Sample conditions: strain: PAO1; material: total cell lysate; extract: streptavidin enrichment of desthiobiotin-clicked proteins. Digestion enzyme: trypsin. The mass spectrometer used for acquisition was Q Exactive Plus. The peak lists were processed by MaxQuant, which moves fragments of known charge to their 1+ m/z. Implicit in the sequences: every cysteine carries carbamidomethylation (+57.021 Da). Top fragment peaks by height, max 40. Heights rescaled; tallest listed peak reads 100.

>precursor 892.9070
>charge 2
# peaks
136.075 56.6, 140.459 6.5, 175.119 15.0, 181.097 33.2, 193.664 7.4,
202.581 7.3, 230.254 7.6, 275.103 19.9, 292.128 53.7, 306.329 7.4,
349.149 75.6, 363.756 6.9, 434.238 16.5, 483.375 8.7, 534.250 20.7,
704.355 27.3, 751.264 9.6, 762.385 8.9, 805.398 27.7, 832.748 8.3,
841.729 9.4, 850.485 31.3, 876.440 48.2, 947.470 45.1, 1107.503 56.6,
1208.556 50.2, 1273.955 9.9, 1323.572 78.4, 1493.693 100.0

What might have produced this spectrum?
YQGIDTCAATGLCAQR (confidence 99%)

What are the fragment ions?
136.075 Imm-Y, 175.119 y1, 275.103 b2-17, 292.128 b2, 349.149 b3, 534.250 y4, 704.355 y6, 805.398 y7, 876.440 y8, 947.470 y9, 1107.503 y10, 1208.556 y11, 1323.572 y12, 1493.693 y14

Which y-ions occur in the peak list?
y1, y4, y6, y7, y8, y9, y10, y11, y12 and y14.

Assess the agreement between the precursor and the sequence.
The computed m/z is 892.9064; the error is therefore +0.7 ppm.

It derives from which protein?
D-lactate dehydrogenase (cytochrome) (DY940_14715, A0ABD7K3J8), residues 588 to 603 (other genes whose proteins hold it: 8).

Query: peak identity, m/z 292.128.
m/z 292.128 = b2; the first 2 residues (YQ), charge 1+.